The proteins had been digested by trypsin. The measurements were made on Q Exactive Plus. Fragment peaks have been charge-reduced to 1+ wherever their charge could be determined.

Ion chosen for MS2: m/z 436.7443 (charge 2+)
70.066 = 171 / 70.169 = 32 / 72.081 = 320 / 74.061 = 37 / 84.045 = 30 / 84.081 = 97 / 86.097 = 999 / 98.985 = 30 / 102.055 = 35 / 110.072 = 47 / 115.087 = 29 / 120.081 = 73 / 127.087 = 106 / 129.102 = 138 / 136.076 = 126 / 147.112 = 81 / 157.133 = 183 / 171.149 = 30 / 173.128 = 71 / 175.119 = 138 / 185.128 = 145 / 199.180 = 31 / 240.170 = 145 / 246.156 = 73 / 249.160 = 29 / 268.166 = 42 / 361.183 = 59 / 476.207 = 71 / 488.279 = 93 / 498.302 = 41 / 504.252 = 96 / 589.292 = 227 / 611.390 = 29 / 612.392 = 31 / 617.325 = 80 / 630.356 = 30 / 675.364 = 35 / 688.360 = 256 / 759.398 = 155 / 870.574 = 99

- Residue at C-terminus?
  It is arginine (R).

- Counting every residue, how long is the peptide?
  Peptide length = 8 residues.

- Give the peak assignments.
  175.119 -> y1, 246.156 -> y2, 488.279 -> y4, 617.325 -> y5, 688.360 -> y6, 759.398 -> y7, 185.128 -> b2, 157.133 -> a2, 84.045 -> immonium E-H2O, 86.097 -> immonium L/I, 102.055 -> immonium E

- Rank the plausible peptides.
  LAAELEAR
Chance of being right: 99%

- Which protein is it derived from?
  Alpha-E domain-containing protein (CAZ10_30050, A0A069Q000), residues 270 to 277; the same sequence is also encoded elsewhere (other genes: 5).

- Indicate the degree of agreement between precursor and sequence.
  Error -2.6 ppm vs. calculated m/z 436.7454.